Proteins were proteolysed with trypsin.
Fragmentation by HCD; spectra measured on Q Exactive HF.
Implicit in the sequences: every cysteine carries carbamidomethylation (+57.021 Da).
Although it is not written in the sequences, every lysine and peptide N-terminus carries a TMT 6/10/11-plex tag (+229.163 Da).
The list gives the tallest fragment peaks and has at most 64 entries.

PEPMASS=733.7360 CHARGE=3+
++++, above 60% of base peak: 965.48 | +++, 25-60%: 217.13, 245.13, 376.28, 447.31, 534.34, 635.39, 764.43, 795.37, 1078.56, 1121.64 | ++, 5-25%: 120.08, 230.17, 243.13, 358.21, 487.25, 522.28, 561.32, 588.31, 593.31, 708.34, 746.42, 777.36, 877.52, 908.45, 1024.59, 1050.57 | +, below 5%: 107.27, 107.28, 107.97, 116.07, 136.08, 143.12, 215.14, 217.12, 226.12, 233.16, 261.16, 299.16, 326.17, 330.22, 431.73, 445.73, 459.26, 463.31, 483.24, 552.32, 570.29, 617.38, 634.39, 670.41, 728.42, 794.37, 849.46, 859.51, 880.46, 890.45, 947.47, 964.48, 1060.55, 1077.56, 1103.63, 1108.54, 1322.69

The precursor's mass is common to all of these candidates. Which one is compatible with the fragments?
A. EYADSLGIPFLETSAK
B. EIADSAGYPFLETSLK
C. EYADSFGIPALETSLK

Answer: A
For the b and y ions, the match counts are 17 for A, 1 for B and 6 for C.

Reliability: 99%
Fragment matches:
- Imm-F, 120.08
- Imm-Y, 136.08
- int. LE-CO, 215.14
- int. PF-CO, 217.13
- whole tag, 230.17
- int. FL-CO, 233.16
- int. LE, 243.13
- int. PF, 245.13
- int. FL, 261.16
- int. IPF, 358.21
- y1, 376.28
- y2, 447.31
- int. PFLE, 487.25
- b2, 522.28
- y3, 534.34
- y8-H2O(2+), 552.32
- y8(2+), 561.32
- b3, 593.31
- y4-H2O, 617.38
- y4, 635.39
- b4, 708.34
- y5, 764.43
- b5-H2O, 777.36
- b5, 795.37
- y6-H2O, 859.51
- y6, 877.52
- a6, 880.46
- b6-H2O, 890.45
- b6, 908.45
- b7-H2O, 947.47
- b7, 965.48
- y7, 1024.59
- a8, 1050.57
- b8-H2O, 1060.55
- b8, 1078.56
- y8-H2O, 1103.63
- y8, 1121.64
- b10, 1322.69